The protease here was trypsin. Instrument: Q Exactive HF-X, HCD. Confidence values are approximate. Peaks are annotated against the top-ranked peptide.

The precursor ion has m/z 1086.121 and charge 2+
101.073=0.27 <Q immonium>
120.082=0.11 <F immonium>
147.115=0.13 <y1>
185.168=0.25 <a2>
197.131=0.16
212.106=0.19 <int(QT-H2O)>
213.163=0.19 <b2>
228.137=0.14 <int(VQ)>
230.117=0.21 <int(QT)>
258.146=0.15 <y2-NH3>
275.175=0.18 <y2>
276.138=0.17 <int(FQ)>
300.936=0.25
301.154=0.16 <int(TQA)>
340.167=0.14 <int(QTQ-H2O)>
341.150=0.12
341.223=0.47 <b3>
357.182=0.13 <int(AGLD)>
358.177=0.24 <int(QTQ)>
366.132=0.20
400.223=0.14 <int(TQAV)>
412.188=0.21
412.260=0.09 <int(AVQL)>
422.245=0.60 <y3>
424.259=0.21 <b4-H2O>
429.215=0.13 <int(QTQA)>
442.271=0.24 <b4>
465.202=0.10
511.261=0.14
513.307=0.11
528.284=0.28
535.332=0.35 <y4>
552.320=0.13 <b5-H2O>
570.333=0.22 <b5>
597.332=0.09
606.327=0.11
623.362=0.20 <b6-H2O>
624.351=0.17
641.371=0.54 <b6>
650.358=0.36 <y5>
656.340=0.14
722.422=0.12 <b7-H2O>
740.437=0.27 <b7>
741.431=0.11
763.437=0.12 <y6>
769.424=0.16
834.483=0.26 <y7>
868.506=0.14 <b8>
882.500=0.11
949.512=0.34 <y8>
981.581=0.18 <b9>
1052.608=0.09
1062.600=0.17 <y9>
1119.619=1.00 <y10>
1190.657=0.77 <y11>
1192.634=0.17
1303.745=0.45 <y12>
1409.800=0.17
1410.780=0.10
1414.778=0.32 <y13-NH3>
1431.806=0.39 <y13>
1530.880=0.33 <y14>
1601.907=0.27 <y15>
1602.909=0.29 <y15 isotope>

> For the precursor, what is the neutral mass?
In daltons, 2170.227, from (m/z − 1.00728) × 2.

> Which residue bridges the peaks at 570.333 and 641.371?
They sit 71.038 apart, and that matches alanine (A) (residue mass 71.037).

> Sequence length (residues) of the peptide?
20 amino acid residues.

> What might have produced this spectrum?
  LVQTQAVQLAGLDALDIFQK | 0.99